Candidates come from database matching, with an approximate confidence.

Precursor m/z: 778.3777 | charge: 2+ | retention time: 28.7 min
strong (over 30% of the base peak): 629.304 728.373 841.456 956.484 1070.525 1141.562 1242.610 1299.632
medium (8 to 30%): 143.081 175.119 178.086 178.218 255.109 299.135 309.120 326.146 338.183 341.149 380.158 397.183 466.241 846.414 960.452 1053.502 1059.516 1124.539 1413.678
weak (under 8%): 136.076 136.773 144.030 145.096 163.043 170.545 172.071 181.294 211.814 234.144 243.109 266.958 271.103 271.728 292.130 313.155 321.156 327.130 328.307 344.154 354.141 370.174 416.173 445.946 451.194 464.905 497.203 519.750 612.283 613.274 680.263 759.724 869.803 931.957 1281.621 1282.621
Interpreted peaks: y1 +R = 175.119, y2 +Y = 338.183, y3 +Q = 466.241, y4 +Y = 629.304, y5 +V = 728.373, y6 +I = 841.456, y7 +D = 956.484, y8 +N = 1070.525, y9 +A = 1141.562, y10 +T = 1242.610, y11 +G = 1299.632, y12 +N = 1413.678, b2 +AA = 143.081, y2-NH3 = 321.156, y4-NH3 = 612.283, y8-NH3 = 1053.502, y9-NH3 = 1124.539, y11-H2O = 1281.621, b5-H2O = 397.183, int. NG = 172.071, int. ANG = 243.109, int. YQ = 292.130, int. ANGT = 344.154, immonium Y = 136.076, y11-H2O M+1 = 1282.621
Best candidate: AANGTANDIVYQYR [near certain]
Molecular formula: C67H102N20O23 | Precursor mass error: -1.2 ppm | Intensity explained: 71% | Bond coverage: 12 of 13 | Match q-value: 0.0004 | From protein: RemA (remA, A5FLS4) | Species: Flavobacterium johnsoniae | Specificity: one end was not made by the enzyme | Order not shown by the fragments: none

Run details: This one is from Flavobacterium johnsoniae UW101. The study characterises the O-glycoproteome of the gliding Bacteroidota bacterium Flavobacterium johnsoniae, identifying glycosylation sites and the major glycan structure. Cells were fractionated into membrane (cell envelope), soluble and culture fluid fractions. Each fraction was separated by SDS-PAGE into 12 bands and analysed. Conditions of this sample: strain: UW101; extract: SDS-PAGE gel bands, trypsin digest. The digestion used trypsin. Instrument = Orbitrap Fusion Lumos.